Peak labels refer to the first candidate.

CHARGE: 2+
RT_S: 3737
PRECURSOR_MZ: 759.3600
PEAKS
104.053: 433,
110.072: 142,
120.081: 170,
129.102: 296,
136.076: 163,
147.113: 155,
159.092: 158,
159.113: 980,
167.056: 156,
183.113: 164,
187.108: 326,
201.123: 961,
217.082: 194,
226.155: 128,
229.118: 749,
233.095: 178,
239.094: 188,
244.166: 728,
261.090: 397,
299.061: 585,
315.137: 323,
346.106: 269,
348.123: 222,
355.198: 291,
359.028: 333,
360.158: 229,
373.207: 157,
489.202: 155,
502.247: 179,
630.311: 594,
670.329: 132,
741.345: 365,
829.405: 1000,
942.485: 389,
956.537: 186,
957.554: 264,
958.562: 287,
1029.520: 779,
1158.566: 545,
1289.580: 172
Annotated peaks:
* 147.11 = y1 +K
* 244.17 = y2 +P
* 373.21 = y3 +E
* 502.25 = y4 +E
* 630.31 = y6 +GA
* 829.41 = y8 +AQ
* 942.49 = y9 +L
* 1029.52 = y10 +S
* 1158.57 = y11 +E
* 229.12 = b2 +N[+0.9840]L
* 360.16 = b3 +M
* 489.20 = b4 +E
* 129.10 = y1-H2O
* 226.16 = y2-H2O
* 355.20 = y3-H2O
* 741.35 = y7-NH3
* 201.12 = a2
* 217.08 = int ES
* 233.10 = int ME-CO
* 261.09 = int ME
* 348.12 = int MES
* 104.05 = imm(M)
Top hit: N[+0.9840]LMESLAQGAEEPK
Chance of being right: 0.99
Also possible: n/a
PTMs: deamidation on N1 | Elemental formula: C63H104N16O25S | Backbone bonds with an ion: 10 of 13 | Taxon: Homo sapiens | Stretches of unproven order: N1-L2, A7-Q8, G9-A10

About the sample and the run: The sample analysed here came from Homo sapiens. Recorded for this sample: tag: HA. The peptides come from proteins digested with trypsin. Fragmentation was carried out by HCD.